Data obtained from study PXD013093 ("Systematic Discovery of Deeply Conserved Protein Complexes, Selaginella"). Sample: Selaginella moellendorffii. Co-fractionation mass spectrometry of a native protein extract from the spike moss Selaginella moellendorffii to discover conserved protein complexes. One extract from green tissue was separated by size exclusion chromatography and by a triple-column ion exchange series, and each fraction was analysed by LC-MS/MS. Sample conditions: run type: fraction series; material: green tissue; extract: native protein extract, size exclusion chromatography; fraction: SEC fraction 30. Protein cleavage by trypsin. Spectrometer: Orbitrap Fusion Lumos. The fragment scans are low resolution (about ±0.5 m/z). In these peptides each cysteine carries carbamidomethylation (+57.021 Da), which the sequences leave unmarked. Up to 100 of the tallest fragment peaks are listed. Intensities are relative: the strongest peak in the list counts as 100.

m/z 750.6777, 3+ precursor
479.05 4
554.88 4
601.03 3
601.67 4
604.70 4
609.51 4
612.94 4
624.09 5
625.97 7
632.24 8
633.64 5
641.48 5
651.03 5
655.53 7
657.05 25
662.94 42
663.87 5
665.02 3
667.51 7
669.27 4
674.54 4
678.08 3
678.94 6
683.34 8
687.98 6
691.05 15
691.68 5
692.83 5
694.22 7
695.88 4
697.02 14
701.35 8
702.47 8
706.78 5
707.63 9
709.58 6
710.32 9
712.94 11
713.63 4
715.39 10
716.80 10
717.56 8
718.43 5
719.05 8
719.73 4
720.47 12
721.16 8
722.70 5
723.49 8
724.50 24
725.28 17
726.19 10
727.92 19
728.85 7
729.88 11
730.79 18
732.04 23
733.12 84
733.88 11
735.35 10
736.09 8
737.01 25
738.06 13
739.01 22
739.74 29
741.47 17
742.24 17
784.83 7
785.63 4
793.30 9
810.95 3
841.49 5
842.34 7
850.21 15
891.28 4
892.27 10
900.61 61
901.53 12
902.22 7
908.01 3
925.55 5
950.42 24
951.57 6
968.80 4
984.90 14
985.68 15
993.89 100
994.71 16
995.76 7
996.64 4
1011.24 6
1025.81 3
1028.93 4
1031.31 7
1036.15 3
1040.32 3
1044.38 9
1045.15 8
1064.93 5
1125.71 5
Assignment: YTSVTNNHAHTSNNEELYR (99%)
Elemental formula: C94H140N30O35; Share of listed intensity explained: 23%; Cleavages seen: 5 of 18; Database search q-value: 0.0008; Residues whose order the peaks leave open: V4-T5, N7-R19
Fragment ions:
662.94,y17+++
793.30,y13++
850.21,y14++
900.61,y15++ or b16++
950.42,y16++
993.89,y17++
1044.38,y18++